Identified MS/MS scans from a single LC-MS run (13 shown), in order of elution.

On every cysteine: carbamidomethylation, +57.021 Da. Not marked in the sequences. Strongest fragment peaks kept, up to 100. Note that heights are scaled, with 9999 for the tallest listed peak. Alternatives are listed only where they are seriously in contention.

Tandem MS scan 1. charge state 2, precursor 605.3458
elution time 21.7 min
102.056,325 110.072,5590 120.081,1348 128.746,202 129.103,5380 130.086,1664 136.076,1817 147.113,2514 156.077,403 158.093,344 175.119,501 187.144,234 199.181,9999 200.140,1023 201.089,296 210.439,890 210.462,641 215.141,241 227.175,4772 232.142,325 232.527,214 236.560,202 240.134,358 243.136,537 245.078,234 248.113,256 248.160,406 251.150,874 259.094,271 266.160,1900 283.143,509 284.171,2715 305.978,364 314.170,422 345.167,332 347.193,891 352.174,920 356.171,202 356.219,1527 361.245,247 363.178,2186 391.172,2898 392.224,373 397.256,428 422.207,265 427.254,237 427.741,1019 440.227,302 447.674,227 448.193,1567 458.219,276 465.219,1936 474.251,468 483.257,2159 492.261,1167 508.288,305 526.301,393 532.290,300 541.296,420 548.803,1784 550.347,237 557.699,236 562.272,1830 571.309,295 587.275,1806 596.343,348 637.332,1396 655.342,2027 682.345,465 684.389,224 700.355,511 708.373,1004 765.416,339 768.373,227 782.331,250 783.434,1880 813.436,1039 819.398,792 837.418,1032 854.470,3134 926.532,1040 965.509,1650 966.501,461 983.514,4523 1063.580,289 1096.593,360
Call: LLEAKEEIHK
Assignment confidence: firm, 99%
PTMs: none
Organism: Clostridioides difficile
Labelled peaks: imm(E) = 102.056, imm(H) = 110.072, y1-18 = 129.103, y1-17 = 130.086, y1 = 147.113, a2 = 199.181, int(AK) = 200.140, int(EA) = 201.089, b2 = 227.175, int(LE) = 243.136, int(IH) = 251.150, int(EE) = 259.094, y2-18 = 266.160, y2 = 284.171, int(LEA) = 314.170, b3 = 356.219, y6^2+ = 392.224, y3 = 397.256, b4 = 427.254, y7^2+ = 427.741, y8-18^2+ = 483.257, y8^2+ = 492.261, y4-18 = 508.288, y4 = 526.301, b9^2+ = 532.290, y9^2+ = 548.803, precursor-18^2+ = 596.343, y5-18 = 637.332, y5 = 655.342, b6 = 684.389, y6-18 = 765.416, y6 = 783.434, b7 = 813.436, y7 = 854.470, y8-18 = 965.509, y8 = 983.514, b9 = 1063.580, y9 = 1096.593

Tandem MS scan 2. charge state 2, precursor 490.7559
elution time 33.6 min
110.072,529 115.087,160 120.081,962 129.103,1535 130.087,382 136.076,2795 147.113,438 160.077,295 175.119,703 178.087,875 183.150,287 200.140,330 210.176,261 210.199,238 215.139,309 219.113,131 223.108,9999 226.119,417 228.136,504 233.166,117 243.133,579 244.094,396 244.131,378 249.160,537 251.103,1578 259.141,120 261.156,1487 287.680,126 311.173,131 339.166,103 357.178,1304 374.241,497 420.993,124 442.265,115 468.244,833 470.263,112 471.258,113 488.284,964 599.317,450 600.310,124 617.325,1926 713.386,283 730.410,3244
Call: SYIENLNK
Assignment confidence: firm, 99%
PTMs: none
Organism: Clostridioides difficile
Labelled peaks: y1-18 = 129.103, y1-17 = 130.087, imm(Y) = 136.076, y1 = 147.113, int(NL-28) = 200.140, int(IE-28) = 215.139, a2 = 223.108, int(NL) = 228.136, int(IE) = 243.133, int(EN) = 244.094, y2-17 = 244.131, b2 = 251.103, y2 = 261.156, int(IEN-18) = 339.166, int(IEN) = 357.178, y3 = 374.241, int(IENL) = 470.263, y4-17 = 471.258, y4 = 488.284, y5-18 = 599.317, y5 = 617.325, y6-17 = 713.386, y6 = 730.410

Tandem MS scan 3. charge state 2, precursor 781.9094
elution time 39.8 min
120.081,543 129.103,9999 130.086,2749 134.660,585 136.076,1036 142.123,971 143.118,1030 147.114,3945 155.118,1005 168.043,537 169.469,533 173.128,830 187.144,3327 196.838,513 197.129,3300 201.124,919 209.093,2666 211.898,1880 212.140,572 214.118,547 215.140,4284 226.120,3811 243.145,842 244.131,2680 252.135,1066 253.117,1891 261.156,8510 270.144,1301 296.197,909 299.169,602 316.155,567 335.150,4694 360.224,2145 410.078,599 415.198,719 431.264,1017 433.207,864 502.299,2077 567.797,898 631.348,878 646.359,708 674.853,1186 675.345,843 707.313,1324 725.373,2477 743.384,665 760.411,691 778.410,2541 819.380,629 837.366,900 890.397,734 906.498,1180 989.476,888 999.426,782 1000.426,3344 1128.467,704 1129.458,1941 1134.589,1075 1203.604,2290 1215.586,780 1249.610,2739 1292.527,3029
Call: ITVDNNKFEAAVNK
Assignment confidence: firm, 99%
PTMs: none
Organism: Clostridioides difficile
Labelled peaks: imm(F) = 120.081, y1-18 = 129.103, y1-17 = 130.086, y1 = 147.114, int(TV-28) = 173.128, a2 = 187.144, b2-18 = 197.129, int(TV) = 201.124, int(VN) = 214.118, b2 = 215.140, y2-18 = 243.145, y2-17 = 244.131, y2 = 261.156, b3-18 = 296.197, y3 = 360.224, y4 = 431.264, y5 = 502.299, y10^2+ = 567.797, y6 = 631.348, y12^2+ = 674.853, y13^2+ = 725.373, y7-18 = 760.411, y7 = 778.410, y8 = 906.498, y10 = 1134.589, b11 = 1203.604, y11 = 1249.610

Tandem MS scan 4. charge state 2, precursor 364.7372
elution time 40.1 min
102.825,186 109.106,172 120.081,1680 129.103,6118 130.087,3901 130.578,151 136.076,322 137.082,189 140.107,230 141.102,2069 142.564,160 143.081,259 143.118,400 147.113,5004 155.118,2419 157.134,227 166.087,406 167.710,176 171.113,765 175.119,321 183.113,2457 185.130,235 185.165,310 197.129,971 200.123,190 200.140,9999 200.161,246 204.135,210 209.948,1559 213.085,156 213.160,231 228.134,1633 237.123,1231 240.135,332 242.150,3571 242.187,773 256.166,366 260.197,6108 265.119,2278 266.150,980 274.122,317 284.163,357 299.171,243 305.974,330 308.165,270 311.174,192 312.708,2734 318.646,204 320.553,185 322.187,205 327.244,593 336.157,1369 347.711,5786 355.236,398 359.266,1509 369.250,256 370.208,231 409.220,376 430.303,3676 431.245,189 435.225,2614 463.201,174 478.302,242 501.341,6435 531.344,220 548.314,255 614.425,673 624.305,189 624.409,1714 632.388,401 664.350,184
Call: NIAAVLK
Assignment confidence: firm, 99%
PTMs: none
Organism: Clostridioides difficile
Labelled peaks: y1-18 = 129.103, y1-17 = 130.087, int(AA) = 143.081, int(AV-28) = 143.118, y1 = 147.113, int(IA-28) = 157.134, int(AV) = 171.113, int(IA) = 185.130, int(VL-28) = 185.165, a2 = 200.140, int(VL) = 213.160, b2 = 228.134, int(AAV) = 242.150, y2-18 = 242.187, int(IAA) = 256.166, y2 = 260.197, b3 = 299.171, int(IAAV) = 355.236, y3 = 359.266, b4 = 370.208, y4 = 430.303, y5 = 501.341, y6 = 614.425

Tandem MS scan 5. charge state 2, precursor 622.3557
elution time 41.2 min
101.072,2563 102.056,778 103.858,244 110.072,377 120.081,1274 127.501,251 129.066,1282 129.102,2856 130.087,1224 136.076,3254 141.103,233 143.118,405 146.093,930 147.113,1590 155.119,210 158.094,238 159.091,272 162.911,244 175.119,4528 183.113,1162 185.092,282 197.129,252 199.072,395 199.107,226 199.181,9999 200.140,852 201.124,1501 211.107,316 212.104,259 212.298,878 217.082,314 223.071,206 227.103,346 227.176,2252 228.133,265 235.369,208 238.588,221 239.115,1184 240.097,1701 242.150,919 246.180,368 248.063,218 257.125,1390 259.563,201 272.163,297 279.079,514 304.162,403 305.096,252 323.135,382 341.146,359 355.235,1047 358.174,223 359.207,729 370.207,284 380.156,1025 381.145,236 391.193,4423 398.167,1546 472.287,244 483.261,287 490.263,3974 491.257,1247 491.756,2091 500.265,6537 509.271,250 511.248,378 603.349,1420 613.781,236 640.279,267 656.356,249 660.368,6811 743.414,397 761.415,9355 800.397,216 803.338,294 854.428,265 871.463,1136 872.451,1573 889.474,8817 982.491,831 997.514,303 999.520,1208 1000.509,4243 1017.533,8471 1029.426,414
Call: LIQQTGLVSER
Assignment confidence: firm, 99%
PTMs: none
Organism: Clostridioides difficile
Labelled peaks: imm(Q) = 101.072, imm(E) = 102.056, y1-17 = 158.094, y1 = 175.119, int(SE-18) = 199.072, a2 = 199.181, int(SE) = 217.082, b2 = 227.176, int(IQ) = 242.150, int(QQ) = 257.125, int(TGL) = 272.163, y2 = 304.162, b3 = 355.235, int(QQT) = 358.174, int(IQQ) = 370.207, y3 = 391.193, y4 = 490.263, y9-18^2+ = 500.265, y9^2+ = 509.271, y5 = 603.349, y6 = 660.368, y7 = 761.415, y8-18 = 871.463, y8-17 = 872.451, y8 = 889.474, y9-18 = 999.520, y9-17 = 1000.509, y9 = 1017.533

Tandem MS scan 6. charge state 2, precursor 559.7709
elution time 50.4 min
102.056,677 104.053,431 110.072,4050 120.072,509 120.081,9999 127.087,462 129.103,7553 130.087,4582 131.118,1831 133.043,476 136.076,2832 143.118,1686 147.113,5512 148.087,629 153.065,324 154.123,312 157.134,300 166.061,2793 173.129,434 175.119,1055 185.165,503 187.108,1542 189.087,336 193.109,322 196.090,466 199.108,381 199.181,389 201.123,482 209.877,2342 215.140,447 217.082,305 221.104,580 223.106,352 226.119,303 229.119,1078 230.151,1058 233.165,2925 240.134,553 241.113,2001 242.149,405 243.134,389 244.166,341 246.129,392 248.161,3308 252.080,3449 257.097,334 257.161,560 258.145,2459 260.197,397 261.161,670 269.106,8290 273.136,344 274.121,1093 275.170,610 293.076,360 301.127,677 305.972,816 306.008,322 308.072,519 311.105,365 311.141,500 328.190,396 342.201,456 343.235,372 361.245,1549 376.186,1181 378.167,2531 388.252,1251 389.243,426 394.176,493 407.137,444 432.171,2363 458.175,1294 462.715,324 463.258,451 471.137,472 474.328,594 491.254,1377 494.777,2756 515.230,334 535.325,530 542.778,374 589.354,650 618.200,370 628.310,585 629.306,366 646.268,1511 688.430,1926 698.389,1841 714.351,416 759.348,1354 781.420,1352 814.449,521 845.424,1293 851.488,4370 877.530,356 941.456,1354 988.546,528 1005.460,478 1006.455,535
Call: ICM[Oxidation]YFLQK
Assignment confidence: firm, 99%
PTMs: oxidation on M3
Organism: Clostridioides difficile
Labelled peaks: imm(M) = 104.053, imm(F) = 120.081, y1-18 = 129.103, y1-17 = 130.087, imm(C(cam)) = 133.043, imm(Y) = 136.076, y1 = 147.113, a2 = 246.129, y2-18 = 257.161, y2-17 = 258.145, b2 = 274.121, y2 = 275.170, y3 = 388.252, int(M[Oxidation]YF) = 458.175, int(CM[Oxidation]Y) = 471.137, y4 = 535.325, y5 = 698.389, y6-64 = 781.420, y6 = 845.424, y7-64 = 941.456, y7 = 1005.460, y7 13C = 1006.455

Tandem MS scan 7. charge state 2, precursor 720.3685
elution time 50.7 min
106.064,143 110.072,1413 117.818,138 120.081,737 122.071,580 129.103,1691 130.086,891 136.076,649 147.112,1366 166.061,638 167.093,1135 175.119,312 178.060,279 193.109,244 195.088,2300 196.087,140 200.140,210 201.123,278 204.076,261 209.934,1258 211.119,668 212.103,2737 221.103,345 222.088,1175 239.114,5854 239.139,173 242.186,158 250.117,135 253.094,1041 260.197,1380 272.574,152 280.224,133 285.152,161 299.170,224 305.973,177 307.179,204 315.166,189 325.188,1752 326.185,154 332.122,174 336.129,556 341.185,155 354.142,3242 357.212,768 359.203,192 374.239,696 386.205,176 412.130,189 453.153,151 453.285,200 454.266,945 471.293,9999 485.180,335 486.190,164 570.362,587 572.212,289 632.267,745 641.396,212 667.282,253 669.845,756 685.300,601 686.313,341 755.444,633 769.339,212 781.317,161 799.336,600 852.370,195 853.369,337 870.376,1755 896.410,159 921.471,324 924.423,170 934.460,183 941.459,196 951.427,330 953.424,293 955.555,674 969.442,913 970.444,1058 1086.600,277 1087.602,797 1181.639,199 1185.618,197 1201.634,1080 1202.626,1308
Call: THDMSLNAVPNLK
Assignment confidence: firm, 99%
PTMs: none
Organism: Clostridioides difficile
Labelled peaks: imm(H) = 110.072, y1-18 = 129.103, y1-17 = 130.086, y1 = 147.112, int(SL) = 201.123, a2 = 211.119, int(PN) = 212.103, b2-18 = 221.103, b2 = 239.114, y2-18 = 242.186, int(HD) = 253.094, y2 = 260.197, int(LNA) = 299.170, int(SLN) = 315.166, int(PNL) = 325.188, b3-18 = 336.129, b3 = 354.142, y3-17 = 357.212, y3 = 374.239, int(SLNA) = 386.205, y4-18 = 453.285, y4-17 = 454.266, y4 = 471.293, b4 = 485.180, y5 = 570.362, b5 = 572.212, y6 = 641.396, b6-18 = 667.282, y12^2+ = 669.845, b6 = 685.300, y7 = 755.444, b7 = 799.336, b8-18 = 852.370, b8 = 870.376, b9-18 = 951.427, y9 = 955.555, b9 = 969.442, b9 13C = 970.444, y10 = 1086.600, y11 = 1201.634

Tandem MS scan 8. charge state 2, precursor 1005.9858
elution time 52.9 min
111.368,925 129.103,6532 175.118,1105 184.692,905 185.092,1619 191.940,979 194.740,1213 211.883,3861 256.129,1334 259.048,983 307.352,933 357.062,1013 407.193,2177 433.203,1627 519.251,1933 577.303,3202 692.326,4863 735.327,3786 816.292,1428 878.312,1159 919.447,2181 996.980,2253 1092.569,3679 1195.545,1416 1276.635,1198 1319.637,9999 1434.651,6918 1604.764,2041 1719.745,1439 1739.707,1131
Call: KYDGLDGTELAISESQER
Assignment confidence: good, 90%
PTMs: none
Organism: Clostridioides difficile
Labelled peaks: y1 = 175.118, b3 = 407.193, y4 = 519.251, b5 = 577.303, b6 = 692.326, y6 = 735.327, y8 = 919.447, precursor-18^2+ = 996.980, b12 = 1276.635, y12 = 1319.637, y13 = 1434.651, y15 = 1604.764

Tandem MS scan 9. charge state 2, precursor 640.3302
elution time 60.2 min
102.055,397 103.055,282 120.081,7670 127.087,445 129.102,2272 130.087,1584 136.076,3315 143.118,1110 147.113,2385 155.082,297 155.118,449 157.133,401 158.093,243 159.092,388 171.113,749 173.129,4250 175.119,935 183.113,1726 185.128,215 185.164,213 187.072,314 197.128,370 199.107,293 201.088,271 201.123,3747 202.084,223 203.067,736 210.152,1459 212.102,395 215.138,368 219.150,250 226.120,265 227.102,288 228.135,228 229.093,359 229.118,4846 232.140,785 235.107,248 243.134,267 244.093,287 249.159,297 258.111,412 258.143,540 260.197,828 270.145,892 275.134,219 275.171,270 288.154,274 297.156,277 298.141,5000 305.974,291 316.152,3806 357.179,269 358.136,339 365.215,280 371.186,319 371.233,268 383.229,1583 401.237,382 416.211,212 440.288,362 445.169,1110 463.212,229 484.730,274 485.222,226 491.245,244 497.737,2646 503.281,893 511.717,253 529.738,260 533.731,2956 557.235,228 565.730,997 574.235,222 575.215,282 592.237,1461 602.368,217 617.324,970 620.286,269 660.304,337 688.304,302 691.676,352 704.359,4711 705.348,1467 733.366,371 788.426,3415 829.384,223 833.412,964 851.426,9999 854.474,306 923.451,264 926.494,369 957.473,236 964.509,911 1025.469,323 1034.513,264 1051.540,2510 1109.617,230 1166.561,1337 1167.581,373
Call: LDSIFSNNEIK
Assignment confidence: firm, 99%
PTMs: none
Organism: Clostridioides difficile
Labelled peaks: imm(E) = 102.055, imm(F) = 120.081, y1-18 = 129.102, y1-17 = 130.087, y1 = 147.113, a2 = 201.123, int(SN) = 202.084, int(DS) = 203.067, int(EI-28) = 215.138, int(NN) = 229.093, b2 = 229.118, int(FS) = 235.107, int(EI) = 243.134, int(NE) = 244.093, y2 = 260.197, a3 = 288.154, b3-18 = 298.141, b3 = 316.152, int(NEI) = 357.179, int(NNE) = 358.136, y3-18 = 371.233, int(SNNE) = 445.169, y4 = 503.281, y5 = 617.324, y6 = 704.359, y7-18 = 833.412, y7 = 851.426, y8 = 964.509, y9-17 = 1034.513, y9 = 1051.540, y10 = 1166.561

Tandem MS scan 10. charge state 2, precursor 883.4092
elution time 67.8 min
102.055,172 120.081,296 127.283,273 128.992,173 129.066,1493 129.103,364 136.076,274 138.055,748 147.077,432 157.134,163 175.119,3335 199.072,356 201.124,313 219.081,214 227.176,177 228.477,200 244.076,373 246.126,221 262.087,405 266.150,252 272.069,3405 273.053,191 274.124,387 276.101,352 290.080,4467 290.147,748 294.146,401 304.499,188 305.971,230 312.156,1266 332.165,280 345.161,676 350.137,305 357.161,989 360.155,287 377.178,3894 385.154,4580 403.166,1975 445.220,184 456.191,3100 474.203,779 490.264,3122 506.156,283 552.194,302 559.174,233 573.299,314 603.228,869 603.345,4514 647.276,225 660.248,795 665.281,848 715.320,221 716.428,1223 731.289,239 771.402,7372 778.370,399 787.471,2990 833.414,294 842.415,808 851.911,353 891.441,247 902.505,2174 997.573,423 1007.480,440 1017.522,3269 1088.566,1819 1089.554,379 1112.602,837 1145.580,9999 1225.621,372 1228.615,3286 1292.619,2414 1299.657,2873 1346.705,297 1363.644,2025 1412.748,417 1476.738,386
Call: ECLAM[Oxidation]GADDAILLSDR
Assignment confidence: firm, 99%
PTMs: oxidation on M5
Organism: Clostridioides difficile
Labelled peaks: a1 = 102.055, int(GA) = 129.066, y1 = 175.119, int(LS) = 201.124, int(AM[Oxidation]) = 219.081, int(IL) = 227.176, int(CL-28) = 246.126, a2 = 262.087, b2-18 = 272.069, int(CL) = 274.124, int(AM[Oxidation]G) = 276.101, b2 = 290.080, y2 = 290.147, int(LAM[Oxidation]) = 332.165, int(CLA) = 345.161, y3-17 = 360.155, y3 = 377.178, b3-18 = 385.154, b3 = 403.166, b4-18 = 456.191, b4 = 474.203, y4 = 490.264, y11^2+ = 573.299, b5-18 = 603.228, y5 = 603.345, b6-18 = 660.248, y6 = 716.428, b7-18 = 731.289, y7 = 787.471, y8 = 902.505, y9 = 1017.522, y10 = 1088.566, y11 = 1145.580, y12-64 = 1228.615, y12 = 1292.619, y13-64 = 1299.657, y13 = 1363.644, y14-64 = 1412.748, y14 = 1476.738

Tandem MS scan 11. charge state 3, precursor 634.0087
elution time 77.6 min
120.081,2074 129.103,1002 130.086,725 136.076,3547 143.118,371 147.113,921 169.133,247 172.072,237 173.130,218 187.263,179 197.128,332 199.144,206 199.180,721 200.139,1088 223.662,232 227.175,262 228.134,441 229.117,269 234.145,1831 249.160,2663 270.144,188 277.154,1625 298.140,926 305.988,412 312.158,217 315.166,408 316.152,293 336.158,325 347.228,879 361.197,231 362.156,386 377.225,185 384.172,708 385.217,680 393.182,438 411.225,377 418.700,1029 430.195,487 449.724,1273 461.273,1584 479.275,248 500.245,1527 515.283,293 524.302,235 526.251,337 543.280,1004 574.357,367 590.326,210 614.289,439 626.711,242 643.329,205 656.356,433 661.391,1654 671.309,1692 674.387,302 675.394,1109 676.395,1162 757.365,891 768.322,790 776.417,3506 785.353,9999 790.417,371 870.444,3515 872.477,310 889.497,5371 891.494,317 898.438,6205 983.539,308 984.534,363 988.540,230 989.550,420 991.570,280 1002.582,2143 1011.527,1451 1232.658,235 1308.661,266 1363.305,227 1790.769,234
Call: RLDDNGNIILDSINISK
Assignment confidence: firm, 99%
PTMs: none
Organism: Clostridioides difficile
Labelled peaks: y1-18 = 129.103, y1-17 = 130.086, y1 = 147.113, int(NG) = 172.072, int(II-28) = 199.180, int(NI-28) = 200.139, int(II) = 227.175, int(NI) = 228.134, int(LD) = 229.117, y2 = 234.145, int(LDS-18) = 298.140, int(SIN) = 315.166, int(LDS) = 316.152, b6^2+ = 336.158, y3 = 347.228, b7-18^2+ = 384.172, b3 = 385.217, b7^2+ = 393.182, int(DSIN) = 430.195, b8^2+ = 449.724, y4 = 461.273, b4 = 500.245, y5 = 574.357, b5 = 614.289, y6 = 661.391, b6 = 671.309, b7-17 = 768.322, y7 = 776.417, b7 = 785.353, a8 = 870.444, y8 = 889.497, b8 = 898.438, y9 = 1002.582, b9 = 1011.527, b12-18 = 1308.661

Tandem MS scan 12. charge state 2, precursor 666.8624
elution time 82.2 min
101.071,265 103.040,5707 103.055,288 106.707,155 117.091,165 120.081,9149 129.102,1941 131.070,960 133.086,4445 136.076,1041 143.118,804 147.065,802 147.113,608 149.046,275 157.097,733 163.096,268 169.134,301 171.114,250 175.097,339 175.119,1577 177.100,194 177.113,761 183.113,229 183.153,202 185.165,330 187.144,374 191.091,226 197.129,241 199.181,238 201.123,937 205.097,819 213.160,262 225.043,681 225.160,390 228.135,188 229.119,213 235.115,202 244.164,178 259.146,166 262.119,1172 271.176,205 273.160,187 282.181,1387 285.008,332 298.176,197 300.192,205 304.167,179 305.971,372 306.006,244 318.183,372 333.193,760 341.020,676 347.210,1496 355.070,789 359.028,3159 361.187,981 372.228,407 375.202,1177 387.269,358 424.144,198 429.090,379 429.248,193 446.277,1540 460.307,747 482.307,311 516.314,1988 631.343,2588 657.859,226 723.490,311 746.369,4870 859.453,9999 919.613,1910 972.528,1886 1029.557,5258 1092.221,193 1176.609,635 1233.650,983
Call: VGFGIIDDEVIR
Assignment confidence: firm, 99%
PTMs: none
Organism: Clostridioides difficile
Labelled peaks: imm(F) = 120.081, a2 = 129.102, int(GI-28) = 143.118, b2 = 157.097, int(GI) = 171.114, y1 = 175.119, int(GF-28) = 177.100, int(VI-28) = 185.165, int(ID-28) = 201.123, int(GF) = 205.097, int(VI) = 213.160, int(ID) = 229.119, int(GFG) = 262.119, y2-17 = 271.176, b3 = 304.167, int(FGI) = 318.183, a4 = 333.193, b4 = 361.187, int(GFGI) = 375.202, y3 = 387.269, y4 = 516.314, y5 = 631.343, precursor-18^2+ = 657.859, y6 = 746.369, y7 = 859.453, y8 = 972.528, y9 = 1029.557, y11 = 1233.650

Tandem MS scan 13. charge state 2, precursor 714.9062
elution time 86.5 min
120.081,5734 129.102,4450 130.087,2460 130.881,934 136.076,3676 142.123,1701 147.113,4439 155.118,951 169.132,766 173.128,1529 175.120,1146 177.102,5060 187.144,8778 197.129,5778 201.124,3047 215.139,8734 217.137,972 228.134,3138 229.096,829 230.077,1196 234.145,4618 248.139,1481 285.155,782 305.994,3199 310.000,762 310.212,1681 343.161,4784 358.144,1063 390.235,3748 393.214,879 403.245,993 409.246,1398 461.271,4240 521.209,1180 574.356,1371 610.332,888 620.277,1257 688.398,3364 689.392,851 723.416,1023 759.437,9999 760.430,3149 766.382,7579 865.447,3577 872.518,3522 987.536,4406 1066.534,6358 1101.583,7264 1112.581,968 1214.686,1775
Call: ITINDIANLAGVSK
Assignment confidence: firm, 99%
PTMs: none
Organism: Clostridioides difficile
Labelled peaks: y1-18 = 129.102, y1-17 = 130.087, y1 = 147.113, a2 = 187.144, b2-18 = 197.129, b2 = 215.139, int(IN) = 228.134, int(ND) = 230.077, y2 = 234.145, b3-18 = 310.212, int(IND) = 343.161, y4 = 390.235, y5 = 461.271, y6 = 574.356, y7 = 688.398, y8 = 759.437, y9 = 872.518, y11 = 1101.583

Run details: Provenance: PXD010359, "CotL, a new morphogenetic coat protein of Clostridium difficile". Taxonomy: Clostridioides difficile 630. Digestion was done with trypsin. Mass spectrometer Q Exactive HF, fragmentation HCD.